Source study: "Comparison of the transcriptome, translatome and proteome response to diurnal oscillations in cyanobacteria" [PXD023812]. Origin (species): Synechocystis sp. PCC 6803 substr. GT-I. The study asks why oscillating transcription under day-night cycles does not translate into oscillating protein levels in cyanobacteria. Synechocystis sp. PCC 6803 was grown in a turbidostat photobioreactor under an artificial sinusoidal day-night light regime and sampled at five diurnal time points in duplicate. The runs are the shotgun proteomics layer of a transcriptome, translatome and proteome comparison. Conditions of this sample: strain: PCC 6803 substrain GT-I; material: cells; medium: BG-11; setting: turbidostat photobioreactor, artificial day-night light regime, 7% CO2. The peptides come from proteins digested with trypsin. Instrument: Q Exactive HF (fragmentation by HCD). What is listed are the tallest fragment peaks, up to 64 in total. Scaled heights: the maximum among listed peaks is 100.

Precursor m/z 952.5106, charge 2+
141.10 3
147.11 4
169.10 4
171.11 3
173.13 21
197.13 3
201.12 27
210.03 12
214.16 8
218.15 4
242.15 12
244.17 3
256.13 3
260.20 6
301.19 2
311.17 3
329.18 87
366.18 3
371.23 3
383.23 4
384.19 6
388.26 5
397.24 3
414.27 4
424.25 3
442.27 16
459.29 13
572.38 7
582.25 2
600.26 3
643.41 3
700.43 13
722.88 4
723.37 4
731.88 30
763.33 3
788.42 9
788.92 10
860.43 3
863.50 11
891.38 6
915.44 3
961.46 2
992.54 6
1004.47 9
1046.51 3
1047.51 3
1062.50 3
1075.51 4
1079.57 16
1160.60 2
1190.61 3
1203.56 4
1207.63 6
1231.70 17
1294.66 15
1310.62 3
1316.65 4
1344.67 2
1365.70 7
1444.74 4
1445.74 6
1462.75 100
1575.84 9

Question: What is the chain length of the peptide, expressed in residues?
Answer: Peptide length = 18 residues.

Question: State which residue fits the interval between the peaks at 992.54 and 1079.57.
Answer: Here the gap is 87.03, a match for serine (S) with its residue mass of 87.03.

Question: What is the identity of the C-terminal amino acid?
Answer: Residue: lysine (K).

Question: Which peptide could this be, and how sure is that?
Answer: SLQLPASQSEYGAIAQLK [99%]

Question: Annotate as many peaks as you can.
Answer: 141.10 [internal PA-CO] | 147.11 [y1] | 169.10 [internal PA] | 173.13 [a2] | 201.12 [b2] | 214.16 [internal LQ-CO] | 242.15 [internal LQ] | 256.13 [internal PAS] | 260.20 [y2] | 301.19 [a3] | 311.17 [b3-H2O] | 329.18 [b3] | 371.23 [y3-NH3] | 384.19 [internal PASQ] | 388.26 [y3] | 414.27 [a4] | 424.25 [b4-H2O] | 442.27 [b4] | 459.29 [y4] | 572.38 [y5] | 600.26 [internal PASQSE] | 643.41 [y6] | 700.43 [y7] | 722.88 [y14-H2O^2] | 723.37 [y14-H2O^2+i] | 731.88 [y14^2] | 788.42 [y15^2] | 788.92 [y15^2+i] | 863.50 [y8] | 992.54 [y9] | 1079.57 [y10] | 1190.61 [y11-NH3] | 1207.63 [y11] | 1294.66 [y12] | 1365.70 [y13] | 1444.74 [y14-H2O] | 1445.74 [b14] | 1462.75 [y14] | 1575.84 [y15]

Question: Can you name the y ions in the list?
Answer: y1, y2, y3, y4, y5, y6, y7, y8, y9, y10, y11, y12, y13, y14 and y15.

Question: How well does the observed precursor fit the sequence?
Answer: The error is +0.8 ppm relative to the theoretical m/z of 952.5098.